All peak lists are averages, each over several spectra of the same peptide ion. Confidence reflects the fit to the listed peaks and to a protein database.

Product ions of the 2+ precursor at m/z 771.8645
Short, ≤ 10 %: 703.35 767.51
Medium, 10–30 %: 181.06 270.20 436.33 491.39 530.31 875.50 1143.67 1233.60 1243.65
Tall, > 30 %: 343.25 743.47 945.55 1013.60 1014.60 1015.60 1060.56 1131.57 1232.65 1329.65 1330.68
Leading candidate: AAAPTADAMDVDAPAR, probability 99%
Modified residues: none
Formula: C63H103N19O24S
Matched intensity: 75%
Ion assignments:
  343.25 y3
  743.47 y7
  945.55 y9
  1060.56 y10
  1131.57 y11
  1232.65 y12
  1329.65 y13
  1014.60 b11
  1015.60 b11 isotope
  1233.60 y12 isotope
  1330.68 y13 isotope

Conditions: The specimen is from Zea mays. Fragment ions were generated by HCD. Fragment tolerance: 0.5 m/z.